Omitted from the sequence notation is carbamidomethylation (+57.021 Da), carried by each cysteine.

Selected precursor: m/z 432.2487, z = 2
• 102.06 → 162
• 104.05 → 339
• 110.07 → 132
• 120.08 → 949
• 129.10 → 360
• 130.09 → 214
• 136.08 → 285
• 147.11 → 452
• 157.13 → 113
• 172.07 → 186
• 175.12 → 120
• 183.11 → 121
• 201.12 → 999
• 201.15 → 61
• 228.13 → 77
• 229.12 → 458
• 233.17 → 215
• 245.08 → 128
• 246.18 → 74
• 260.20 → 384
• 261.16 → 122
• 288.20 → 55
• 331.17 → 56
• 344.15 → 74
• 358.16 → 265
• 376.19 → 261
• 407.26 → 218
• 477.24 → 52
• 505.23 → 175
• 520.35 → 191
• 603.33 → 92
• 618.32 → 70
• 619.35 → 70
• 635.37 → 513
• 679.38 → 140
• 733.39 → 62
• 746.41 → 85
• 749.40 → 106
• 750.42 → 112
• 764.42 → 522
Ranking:
* VEDIFIK [0.99]
PTMs: none | Calculated monoisotopic mass: 862.4800 Da | Precursor error: +3.3 ppm | Explained intensity: 74% | Bonds covered: 6 of 6 | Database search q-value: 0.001 | Observed mass: 862.483 Da | Stretches of unproven order: none
Annotated peaks:
imm(E) 102.06
imm(F) 120.08
y1-H2O+ 129.10
y1-NH3+ 130.09
y1+ 147.11
a2+ 201.12
b2+ 229.12
internal-IF-CO 233.17
internal-ED 245.08
y2+ 260.20
internal-IF 261.16
b3+ 344.15
internal-EDI 358.16
internal-DIF 376.19
y3+ 407.26
internal-EDIF 505.23
y4+ 520.35
y5+ 635.37
y6-H2O+ 746.41
y6+ 764.42

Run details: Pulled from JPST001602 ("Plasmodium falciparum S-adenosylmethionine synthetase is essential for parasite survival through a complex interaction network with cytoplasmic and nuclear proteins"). Sample conditions: organism: Plasmodium falciparum; strain: NF54; extract: streptavidin pull-down of biotinylated proteins; method: nanoLC-MS/MS Orbitrap Exploris 480 DDA positive mode. Digest: trypsin. Peptides were fragmented with HCD.